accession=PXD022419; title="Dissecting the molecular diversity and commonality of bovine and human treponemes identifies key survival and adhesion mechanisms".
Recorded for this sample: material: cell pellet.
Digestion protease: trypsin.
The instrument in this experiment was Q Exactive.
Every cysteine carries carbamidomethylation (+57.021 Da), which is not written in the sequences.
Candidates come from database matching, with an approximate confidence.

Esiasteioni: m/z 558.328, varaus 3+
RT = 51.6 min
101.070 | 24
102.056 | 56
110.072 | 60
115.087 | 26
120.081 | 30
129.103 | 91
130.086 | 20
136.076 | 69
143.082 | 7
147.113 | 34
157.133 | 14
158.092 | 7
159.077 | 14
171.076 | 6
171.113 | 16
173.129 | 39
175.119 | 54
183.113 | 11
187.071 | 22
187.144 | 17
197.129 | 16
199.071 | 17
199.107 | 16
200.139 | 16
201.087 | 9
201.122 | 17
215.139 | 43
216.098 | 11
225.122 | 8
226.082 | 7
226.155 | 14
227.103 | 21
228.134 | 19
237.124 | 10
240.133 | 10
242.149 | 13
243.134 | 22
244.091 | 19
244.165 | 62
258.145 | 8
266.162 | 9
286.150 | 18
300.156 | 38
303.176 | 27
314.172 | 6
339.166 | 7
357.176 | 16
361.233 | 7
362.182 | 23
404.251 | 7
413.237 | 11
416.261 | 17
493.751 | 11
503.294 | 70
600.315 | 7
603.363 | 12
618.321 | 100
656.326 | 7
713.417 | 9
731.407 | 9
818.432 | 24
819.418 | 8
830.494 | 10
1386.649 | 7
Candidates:
* ELHKIPELELNLPK (confidence 90%)
Modified residues: none | Chemical formula: C77H129N19O22 | Calculated monoisotopic mass: 1671.9560 Da | Intensity explained: 33% | Bond coverage: 4 of 13 | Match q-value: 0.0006 | Measured neutral mass: 1671.962 Da
Peaks accounted for: a1+ (102.056), imm. H (110.072), y1-H2O+ (129.103), y1-NH3+ (130.086), y1+ (147.113), a2+ (215.139), b2-H2O+ (225.122), y2-H2O+ (226.155), b2+ (243.134), y2+ (244.165), internal ELN-H2O (339.166), internal ELN (357.176), b3-H2O+ (362.182), b5-H2O+ (603.363), y6+ (713.417)
Another precursor seems to contribute: LGELQDAESLDSIQR, charge 3, m/z 558.62; its peaks: b2+ (171.113), y1+ (175.119), b3+ (300.156), y2+ (303.176), b4+ (413.237), y3+ (416.261), y4+ (503.294), y5+ (618.321), b6+ (656.326), y6+ (731.407), y7+ (818.432)